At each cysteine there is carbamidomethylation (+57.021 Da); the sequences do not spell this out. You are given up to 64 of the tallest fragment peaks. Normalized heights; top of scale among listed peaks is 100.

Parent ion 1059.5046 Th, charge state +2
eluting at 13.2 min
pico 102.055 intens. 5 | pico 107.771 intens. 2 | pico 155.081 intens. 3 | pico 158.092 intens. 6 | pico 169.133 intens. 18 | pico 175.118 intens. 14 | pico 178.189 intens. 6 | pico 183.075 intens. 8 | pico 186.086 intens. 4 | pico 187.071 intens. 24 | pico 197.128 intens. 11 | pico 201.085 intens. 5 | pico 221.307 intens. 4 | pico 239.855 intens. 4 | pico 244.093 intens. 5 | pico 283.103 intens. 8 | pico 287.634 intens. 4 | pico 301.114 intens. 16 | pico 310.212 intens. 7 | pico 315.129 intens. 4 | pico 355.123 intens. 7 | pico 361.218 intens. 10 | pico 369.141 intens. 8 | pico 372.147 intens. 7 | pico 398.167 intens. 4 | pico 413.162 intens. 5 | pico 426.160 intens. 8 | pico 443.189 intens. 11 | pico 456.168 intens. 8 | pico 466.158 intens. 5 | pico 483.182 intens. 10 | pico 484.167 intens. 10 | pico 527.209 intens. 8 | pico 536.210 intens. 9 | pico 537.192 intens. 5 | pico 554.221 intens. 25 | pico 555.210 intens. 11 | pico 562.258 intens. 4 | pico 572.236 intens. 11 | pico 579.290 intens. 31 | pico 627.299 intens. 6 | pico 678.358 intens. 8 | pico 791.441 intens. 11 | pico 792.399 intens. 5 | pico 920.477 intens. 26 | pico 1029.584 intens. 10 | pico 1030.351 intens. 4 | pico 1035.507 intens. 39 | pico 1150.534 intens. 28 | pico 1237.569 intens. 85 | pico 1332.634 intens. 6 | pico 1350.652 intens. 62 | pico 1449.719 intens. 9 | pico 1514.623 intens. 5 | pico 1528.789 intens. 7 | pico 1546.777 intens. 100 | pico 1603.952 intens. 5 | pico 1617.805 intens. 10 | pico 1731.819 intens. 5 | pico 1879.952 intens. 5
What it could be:
- EAGENAPVLSDDELVSMSVR - 99%
Modifications: none
Chemical formula: C87H144N24O35S
Precursor mass error: -0.0 ppm
Neutral mass: 2116.995 Da
Residues whose order the peaks leave open: E1-A2, G3-N5, S16-M17, S18-V19
Fragment ions: 102.06 (a1) | 158.09 (y1-NH3) | 169.13 (int. PV-CO) | 175.12 (y1) | 183.08 (b2-H2O) | 186.09 (int. NA) | 187.07 (int. GE) | 197.13 (int. PV) | 201.09 (b2) | 244.09 (int. EN) | 283.10 (int. GEN-H2O) | 301.11 (int. GEN) | 310.21 (int. PVL) | 315.13 (int. ENA) | 361.22 (y3) | 369.14 (b4-H2O) | 372.15 (int. AGEN) | 483.18 (b5-H2O) | 484.17 (b5-NH3) | 554.22 (b6-H2O) | 562.26 (y5-NH3) | 579.29 (y5) | 627.30 (int. PVLSDD) | 678.36 (y6) | 791.44 (y7) | 920.48 (y8) | 1035.51 (y9) | 1150.53 (y10) | 1237.57 (y11) | 1332.63 (y12-H2O) | 1350.65 (y12) | 1449.72 (y13) | 1546.78 (y14) | 1617.81 (y15)

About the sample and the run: Recorded for this sample: material: cells. The enzyme used for digestion was trypsin. Analysis was carried out on Orbitrap Fusion Lumos.